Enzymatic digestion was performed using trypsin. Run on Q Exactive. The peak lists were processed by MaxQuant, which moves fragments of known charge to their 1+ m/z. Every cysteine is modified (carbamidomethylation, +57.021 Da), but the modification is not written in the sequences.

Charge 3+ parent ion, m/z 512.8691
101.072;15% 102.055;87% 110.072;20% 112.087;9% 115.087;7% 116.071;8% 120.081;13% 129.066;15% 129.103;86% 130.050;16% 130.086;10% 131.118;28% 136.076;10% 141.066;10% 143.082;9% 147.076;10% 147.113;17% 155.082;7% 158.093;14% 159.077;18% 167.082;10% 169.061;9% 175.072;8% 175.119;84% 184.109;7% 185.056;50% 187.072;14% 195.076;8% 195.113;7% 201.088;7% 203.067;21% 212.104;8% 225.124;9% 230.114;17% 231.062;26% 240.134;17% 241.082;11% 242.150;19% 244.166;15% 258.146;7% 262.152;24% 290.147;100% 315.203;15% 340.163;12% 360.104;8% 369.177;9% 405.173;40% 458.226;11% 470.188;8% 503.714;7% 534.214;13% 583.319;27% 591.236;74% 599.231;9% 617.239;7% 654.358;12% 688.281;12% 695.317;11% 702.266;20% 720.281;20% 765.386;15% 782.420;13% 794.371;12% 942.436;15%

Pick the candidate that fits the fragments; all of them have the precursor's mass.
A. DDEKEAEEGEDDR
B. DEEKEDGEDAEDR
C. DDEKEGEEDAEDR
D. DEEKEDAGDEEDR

A, which is DDEKEAEEGEDDR.

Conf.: high, 99%
Annotation: 175.119 = y1, 290.147 = y2, 405.173 = y3, 534.214 = y4, 591.236 = y5, 720.281 = y6, 231.062 = b2, 360.104 = b3, 617.239 = b5, 688.281 = b6, 158.093 = y1-NH3, 702.266 = y6-H2O, 470.188 = b4-H2O, 599.231 = b5-H2O, 203.067 = a2, 458.226 = int EKEA, 102.055 = imm(E), 112.087 = imm(R-NH3)